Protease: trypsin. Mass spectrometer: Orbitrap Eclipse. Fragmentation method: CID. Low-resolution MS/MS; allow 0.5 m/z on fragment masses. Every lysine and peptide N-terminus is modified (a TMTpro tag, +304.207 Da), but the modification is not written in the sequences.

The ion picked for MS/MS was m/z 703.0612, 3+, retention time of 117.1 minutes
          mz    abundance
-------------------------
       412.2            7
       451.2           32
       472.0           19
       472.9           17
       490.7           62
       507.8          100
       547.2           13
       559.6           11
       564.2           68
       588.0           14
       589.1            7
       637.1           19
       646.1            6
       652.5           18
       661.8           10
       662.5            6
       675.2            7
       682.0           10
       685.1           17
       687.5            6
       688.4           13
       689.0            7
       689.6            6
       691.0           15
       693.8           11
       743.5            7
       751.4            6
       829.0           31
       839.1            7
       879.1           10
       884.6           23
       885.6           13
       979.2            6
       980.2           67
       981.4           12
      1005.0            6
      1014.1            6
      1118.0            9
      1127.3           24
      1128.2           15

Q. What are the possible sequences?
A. {"GNIGPEAALPVM(+15.99)EGK": 0.99}

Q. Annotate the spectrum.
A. 507.8 [b8^2] | 564.2 [b9^2] | 980.2 [y6] | 490.7 [y6^2] | 451.2 [y1] | 829.0 [b14^2] | 1127.3 [b9] | 472.0 [b7^2] | 637.1 [y3] | 1128.2 [b9 M+1] | 547.2 [y7^2] | 981.4 [y6 M+1] | 646.1 [b4] | 1014.1 [b8]

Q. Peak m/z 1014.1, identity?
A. It is b8 at m/z 1014.1: the first 8 residues (GNIGPEAA), charge 1+.